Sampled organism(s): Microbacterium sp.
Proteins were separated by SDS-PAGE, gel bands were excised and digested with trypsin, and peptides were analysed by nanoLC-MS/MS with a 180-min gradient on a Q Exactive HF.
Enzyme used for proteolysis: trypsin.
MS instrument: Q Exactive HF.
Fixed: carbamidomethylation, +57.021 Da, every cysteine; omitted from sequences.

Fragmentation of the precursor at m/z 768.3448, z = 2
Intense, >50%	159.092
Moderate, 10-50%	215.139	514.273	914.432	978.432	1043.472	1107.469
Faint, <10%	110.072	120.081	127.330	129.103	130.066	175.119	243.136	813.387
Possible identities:
* ELWETTM[Oxidation]DHTTR, probability 0.90
PTMs: oxidation on M7
Molecular formula: C64H98N18O24S
Share of listed intensity explained: 90%
Backbone bonds with an ion: 5 of 11
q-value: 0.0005
From protein: DNA gyrase subunit B (gyrB, A0AAJ5VBE1)
Protein positions: 634-645
Neutral mass: 1534.675 Da
Assignments: immonium H = 110.072; immonium W = 159.092; y1 = 175.119; a2 = 215.139; b2 = 243.136; y4 = 514.273; y7-CH4SO = 813.387; y8-CH4SO = 914.432; y8 = 978.432; y9-CH4SO = 1043.472; y9 = 1107.469